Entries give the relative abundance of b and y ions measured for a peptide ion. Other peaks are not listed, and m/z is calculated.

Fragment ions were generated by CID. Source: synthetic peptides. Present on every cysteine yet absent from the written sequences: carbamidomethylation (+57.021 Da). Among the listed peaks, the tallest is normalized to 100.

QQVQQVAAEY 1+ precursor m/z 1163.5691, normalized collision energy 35
m/z=356.19, I=6 = b_3
m/z=484.25, I=5 = b_4
m/z=552.27, I=2 = y_5
m/z=612.31, I=5 = b_5
m/z=680.33, I=6 = y_6
m/z=711.38, I=21 = b_6
m/z=782.42, I=21 = b_7
m/z=808.38, I=8 = y_7
m/z=853.45, I=36 = b_8
m/z=907.45, I=3 = y_8
m/z=982.50, I=100 = b_9

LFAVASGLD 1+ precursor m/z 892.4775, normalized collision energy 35
m/z=332.20, I=3 = b_3
m/z=391.18, I=2 = y_4
m/z=431.27, I=4 = b_4
m/z=462.22, I=8 = y_5
m/z=502.30, I=10 = b_5
m/z=561.29, I=10 = y_6
m/z=589.33, I=11 = b_6
m/z=632.33, I=6 = y_7
m/z=646.36, I=20 = b_7
m/z=759.44, I=100 = b_8
m/z=779.39, I=1 = y_8

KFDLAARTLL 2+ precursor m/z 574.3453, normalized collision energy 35
m/z=245.19, I=3 = y_2
m/z=276.17, I=12 = b_2
m/z=346.23, I=2 = y_3
m/z=391.20, I=29 = b_3
m/z=401.73, I=4 = b_7^2
m/z=452.26, I=12 = b_8^2
m/z=502.33, I=12 = y_4
m/z=504.28, I=12 = b_4
m/z=508.80, I=98 = b_9^2
m/z=510.30, I=2 = y_9^2
m/z=644.41, I=67 = y_6
m/z=646.36, I=5 = b_6
m/z=757.49, I=67 = y_7
m/z=802.46, I=7 = b_7
m/z=872.52, I=93 = y_8
m/z=903.50, I=5 = b_8
m/z=1016.59, I=3 = b_9
m/z=1019.59, I=100 = y_9

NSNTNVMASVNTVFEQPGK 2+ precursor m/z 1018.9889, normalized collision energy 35
m/z=301.19, I=13 = y_3
m/z=316.13, I=1 = b_3
m/z=417.17, I=2 = b_4
m/z=429.25, I=12 = y_4
m/z=510.26, I=1 = y_9^2
m/z=531.22, I=2 = b_5
m/z=558.29, I=15 = y_5
m/z=559.80, I=4 = y_10^2
m/z=603.31, I=5 = y_11^2
m/z=630.28, I=31 = b_6
m/z=638.83, I=5 = y_12^2
m/z=704.35, I=4 = y_13^2
m/z=705.36, I=70 = y_6
m/z=753.88, I=8 = y_14^2
m/z=761.32, I=8 = b_7
m/z=804.43, I=19 = y_7
m/z=810.91, I=2 = y_15^2
m/z=832.36, I=19 = b_8
m/z=861.43, I=7 = y_16^2
m/z=905.47, I=25 = y_8
m/z=918.45, I=7 = y_17^2
m/z=919.39, I=11 = b_9
m/z=961.97, I=10 = y_18^2
m/z=1118.58, I=25 = y_10
m/z=1132.51, I=4 = b_11
m/z=1205.62, I=70 = y_11
m/z=1233.55, I=7 = b_12
m/z=1276.65, I=67 = y_12
m/z=1332.62, I=21 = b_13
m/z=1407.69, I=100 = y_13
m/z=1479.69, I=5 = b_14
m/z=1506.76, I=18 = y_14
m/z=1608.73, I=14 = b_15
m/z=1620.81, I=11 = y_15
m/z=1721.85, I=4 = y_16
m/z=1736.79, I=27 = b_16
m/z=1890.87, I=4 = b_18

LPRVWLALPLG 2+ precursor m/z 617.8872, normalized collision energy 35
m/z=211.14, I=6 = b_2
m/z=286.18, I=42 = y_3
m/z=399.26, I=10 = y_4
m/z=418.76, I=1 = b_7^2
m/z=470.30, I=2 = y_5
m/z=475.30, I=5 = b_8^2
m/z=523.83, I=25 = b_9^2
m/z=561.35, I=2 = y_10^2
m/z=580.37, I=14 = b_10^2
m/z=583.38, I=2 = y_6
m/z=652.39, I=3 = b_5
m/z=765.48, I=6 = b_6
m/z=836.51, I=16 = b_7
m/z=949.60, I=100 = b_8
m/z=1046.65, I=1 = b_9

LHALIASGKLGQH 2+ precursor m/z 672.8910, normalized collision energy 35
m/z=251.15, I=28 = b_2
m/z=322.19, I=39 = b_3
m/z=341.16, I=7 = y_3
m/z=399.22, I=1 = y_8^2
m/z=435.27, I=35 = b_4
m/z=446.27, I=1 = b_9^2
m/z=454.24, I=13 = y_4
m/z=455.76, I=3 = y_9^2
m/z=502.82, I=3 = b_10^2
m/z=548.36, I=71 = b_5
m/z=582.34, I=8 = y_5
m/z=595.36, I=6 = b_12^2
m/z=616.35, I=25 = y_12^2
m/z=619.39, I=38 = b_6
m/z=639.36, I=36 = y_6
m/z=706.42, I=20 = b_7
m/z=726.39, I=47 = y_7
m/z=763.45, I=7 = b_8
m/z=797.43, I=100 = y_8
m/z=891.54, I=12 = b_9
m/z=910.51, I=54 = y_9
m/z=1004.63, I=10 = b_10
m/z=1023.59, I=33 = y_10
m/z=1061.65, I=4 = b_11
m/z=1094.63, I=51 = y_11
m/z=1189.71, I=33 = b_12

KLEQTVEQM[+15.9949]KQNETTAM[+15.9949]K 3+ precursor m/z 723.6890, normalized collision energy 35
m/z=242.19, I=5 = b_2
m/z=294.15, I=9 = y_2
m/z=300.67, I=8 = b_5^2
m/z=365.19, I=8 = y_3
m/z=371.23, I=12 = b_3
m/z=405.69, I=3 = y_7^2
m/z=414.73, I=3 = b_7^2
m/z=466.23, I=8 = y_4
m/z=469.72, I=5 = y_8^2
m/z=478.76, I=2 = b_8^2
m/z=499.29, I=7 = b_4
m/z=533.76, I=12 = y_9^2
m/z=552.27, I=8 = b_9^2
m/z=567.28, I=22 = y_5
m/z=600.34, I=14 = b_5
m/z=607.28, I=11 = y_10^2
m/z=616.32, I=10 = b_10^2
m/z=671.31, I=22 = y_11^2
m/z=680.35, I=53 = b_11^2
m/z=696.32, I=100 = y_6
m/z=699.40, I=22 = b_6
m/z=735.83, I=9 = y_12^2
m/z=737.37, I=2 = b_12^2
m/z=785.37, I=16 = y_13^2
m/z=801.89, I=12 = b_13^2
m/z=810.37, I=27 = y_7
m/z=828.45, I=20 = b_7
m/z=835.89, I=22 = y_14^2
m/z=852.42, I=4 = b_14^2
m/z=899.92, I=11 = y_15^2
m/z=902.94, I=7 = b_15^2
m/z=938.42, I=42 = y_8
m/z=956.50, I=24 = b_8
m/z=964.44, I=58 = y_16^2
m/z=1011.98, I=17 = b_17^2
m/z=1020.98, I=93 = y_17^2
m/z=1066.52, I=10 = y_9
m/z=1103.54, I=12 = b_9
m/z=1213.56, I=4 = y_10
m/z=1231.64, I=7 = b_10

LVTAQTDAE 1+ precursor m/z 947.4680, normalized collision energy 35
m/z=314.21, I=1 = b_3
m/z=385.24, I=3 = b_4
m/z=435.17, I=4 = y_4
m/z=513.30, I=24 = b_5
m/z=563.23, I=18 = y_5
m/z=614.35, I=20 = b_6
m/z=634.27, I=14 = y_6
m/z=729.38, I=66 = b_7
m/z=735.32, I=38 = y_7
m/z=800.41, I=100 = b_8

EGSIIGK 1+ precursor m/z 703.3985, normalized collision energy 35
m/z=204.13, I=12 = y_2
m/z=274.10, I=12 = b_3
m/z=317.22, I=100 = y_3
m/z=387.19, I=56 = b_4
m/z=430.30, I=14 = y_4
m/z=500.27, I=40 = b_5
m/z=517.33, I=18 = y_5
m/z=557.29, I=26 = b_6
m/z=574.36, I=82 = y_6

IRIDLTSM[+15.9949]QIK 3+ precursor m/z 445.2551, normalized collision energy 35
m/z=147.11, I=13 = y_1
m/z=306.20, I=9 = b_5^2
m/z=311.67, I=43 = y_5^2
m/z=356.72, I=91 = b_6^2
m/z=362.19, I=39 = y_6^2
m/z=388.26, I=9 = y_3
m/z=400.24, I=13 = b_7^2
m/z=418.73, I=52 = y_7^2
m/z=498.30, I=13 = b_4
m/z=535.29, I=26 = y_4
m/z=537.78, I=13 = b_9^2
m/z=594.33, I=70 = b_10^2
m/z=610.84, I=4 = y_10^2
m/z=611.39, I=43 = b_5
m/z=622.32, I=100 = y_5
m/z=712.44, I=13 = b_6
m/z=723.37, I=17 = y_6